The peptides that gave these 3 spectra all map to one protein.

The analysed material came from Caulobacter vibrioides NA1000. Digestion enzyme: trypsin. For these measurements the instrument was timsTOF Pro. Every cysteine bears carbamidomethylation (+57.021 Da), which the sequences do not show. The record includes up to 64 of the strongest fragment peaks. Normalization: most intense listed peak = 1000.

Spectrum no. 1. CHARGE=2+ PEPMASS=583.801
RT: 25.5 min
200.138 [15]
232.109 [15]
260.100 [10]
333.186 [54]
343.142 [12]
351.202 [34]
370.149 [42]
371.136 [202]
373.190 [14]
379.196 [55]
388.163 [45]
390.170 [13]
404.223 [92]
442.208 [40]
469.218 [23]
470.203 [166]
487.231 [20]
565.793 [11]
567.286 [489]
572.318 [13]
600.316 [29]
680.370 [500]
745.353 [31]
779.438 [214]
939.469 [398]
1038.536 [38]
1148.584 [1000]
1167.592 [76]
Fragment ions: 333.186 = y3, 404.223 = y4, 567.286 = y5, 680.370 = y6, 779.438 = y7, 939.469 = y8, 1038.536 = y9, 388.163 = b3, 487.231 = b4, 600.316 = b5, 370.149 = b3-H2O, 371.136 = b3-NH3, 469.218 = b4-H2O, 470.203 = b4-NH3, 200.138 = a2, 572.318 = a5, 373.190 = CVI internal
Best match: QVCVIYAGTR [99%]

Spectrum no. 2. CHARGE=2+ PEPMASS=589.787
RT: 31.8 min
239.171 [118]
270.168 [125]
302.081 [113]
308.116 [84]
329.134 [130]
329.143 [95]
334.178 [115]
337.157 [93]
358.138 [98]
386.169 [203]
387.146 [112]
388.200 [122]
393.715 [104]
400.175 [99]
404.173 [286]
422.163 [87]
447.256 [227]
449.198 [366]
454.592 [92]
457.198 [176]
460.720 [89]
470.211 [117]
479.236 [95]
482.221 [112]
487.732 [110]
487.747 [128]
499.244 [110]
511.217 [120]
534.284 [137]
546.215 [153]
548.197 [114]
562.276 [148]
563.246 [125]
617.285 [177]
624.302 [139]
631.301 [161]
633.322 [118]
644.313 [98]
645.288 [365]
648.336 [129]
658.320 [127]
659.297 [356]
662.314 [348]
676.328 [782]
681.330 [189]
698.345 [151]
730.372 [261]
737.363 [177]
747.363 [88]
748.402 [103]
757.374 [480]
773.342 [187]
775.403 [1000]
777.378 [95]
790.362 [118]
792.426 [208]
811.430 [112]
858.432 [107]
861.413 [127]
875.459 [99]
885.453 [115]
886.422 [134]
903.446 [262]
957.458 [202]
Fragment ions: 404.173 = y4, 617.285 = y6, 334.178 = b3, 447.256 = b4, 562.276 = b5, 676.328 = b6, 775.403 = b7, 903.446 = b8, 386.169 = y4-H2O, 387.146 = y4-NH3, 658.320 = b6-H2O, 659.297 = b6-NH3, 757.374 = b7-H2O, 885.453 = b8-H2O, 886.422 = b8-NH3, 957.458 = b9-NH3, 534.284 = a5, 875.459 = a8, 329.143 = DNV internal, 449.198 = YGLD internal, 457.198 = DNVQ internal
Best match: IYGLDNVQAGE [99%]

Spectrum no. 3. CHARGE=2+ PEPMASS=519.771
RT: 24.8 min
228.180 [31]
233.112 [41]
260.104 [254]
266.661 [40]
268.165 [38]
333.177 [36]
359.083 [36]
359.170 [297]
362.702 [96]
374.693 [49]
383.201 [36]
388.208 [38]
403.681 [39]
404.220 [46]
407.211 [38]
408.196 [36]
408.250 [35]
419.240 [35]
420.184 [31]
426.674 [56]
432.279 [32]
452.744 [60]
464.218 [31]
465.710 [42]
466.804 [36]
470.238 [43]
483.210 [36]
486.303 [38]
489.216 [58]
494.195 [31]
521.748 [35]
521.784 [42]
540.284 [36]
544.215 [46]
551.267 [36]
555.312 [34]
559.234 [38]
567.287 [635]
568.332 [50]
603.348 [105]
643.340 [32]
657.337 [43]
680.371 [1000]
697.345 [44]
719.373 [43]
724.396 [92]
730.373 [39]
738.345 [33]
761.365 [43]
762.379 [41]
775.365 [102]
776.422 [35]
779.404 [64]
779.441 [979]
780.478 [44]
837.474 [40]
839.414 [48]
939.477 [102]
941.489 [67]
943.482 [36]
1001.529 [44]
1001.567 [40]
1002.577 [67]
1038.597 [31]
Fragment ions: 404.220 = y4, 567.287 = y5, 680.371 = y6, 779.441 = y7, 939.477 = y8, 470.238 = y8 2+, 260.104 = b2, 359.170 = b3
Best match: VCVIYAGTR [99%]

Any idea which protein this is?
ATP synthase subunit alpha (atpA, B8H5I2).

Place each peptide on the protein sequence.
IYGLDNVQAGE (41-51), QVCVIYAGTR (442-451), VCVIYAGTR (443-451).

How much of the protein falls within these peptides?
Sequence coverage: 21/510 residues, 4%.